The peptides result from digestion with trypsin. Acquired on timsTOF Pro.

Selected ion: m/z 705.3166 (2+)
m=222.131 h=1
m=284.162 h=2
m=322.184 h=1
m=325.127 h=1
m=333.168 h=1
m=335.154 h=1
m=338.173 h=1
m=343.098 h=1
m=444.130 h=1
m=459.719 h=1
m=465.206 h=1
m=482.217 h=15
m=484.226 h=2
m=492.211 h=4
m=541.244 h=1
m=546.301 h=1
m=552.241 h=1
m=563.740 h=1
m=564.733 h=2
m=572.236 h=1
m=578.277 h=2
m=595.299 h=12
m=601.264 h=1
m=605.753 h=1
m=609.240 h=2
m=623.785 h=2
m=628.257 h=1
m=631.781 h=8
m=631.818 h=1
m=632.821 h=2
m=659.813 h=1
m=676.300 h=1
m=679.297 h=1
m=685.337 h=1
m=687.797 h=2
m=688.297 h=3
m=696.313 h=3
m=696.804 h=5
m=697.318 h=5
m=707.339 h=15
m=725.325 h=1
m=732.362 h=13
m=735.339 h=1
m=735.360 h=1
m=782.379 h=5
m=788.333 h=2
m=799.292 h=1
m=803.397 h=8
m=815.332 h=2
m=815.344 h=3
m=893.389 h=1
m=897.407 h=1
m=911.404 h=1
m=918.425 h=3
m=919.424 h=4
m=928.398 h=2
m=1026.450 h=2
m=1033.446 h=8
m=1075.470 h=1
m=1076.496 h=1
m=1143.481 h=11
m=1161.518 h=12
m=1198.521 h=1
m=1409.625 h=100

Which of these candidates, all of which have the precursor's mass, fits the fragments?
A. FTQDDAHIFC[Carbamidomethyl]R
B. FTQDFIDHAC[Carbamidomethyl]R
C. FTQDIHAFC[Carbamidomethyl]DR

A
How many b and y ions does each candidate match? 14 for A, 8 for B and 6 for C.

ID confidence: 99%
Assignments: {"335.154": "y2", "459.719": "y7^2", "482.217": "y3", "492.211": "b4", "578.277": "y4-NH3", "595.299": "y4", "631.781": "y10^2", "696.313": "p-H2O^2", "696.804": "p-NH3^2", "732.362": "y5", "803.397": "y6", "815.332": "b7", "911.404": "b8-NH3", "918.425": "y7", "928.398": "b8", "1033.446": "y8", "1075.470": "b9", "1143.481": "y9-H2O", "1161.518": "y9", "1409.625": "p"}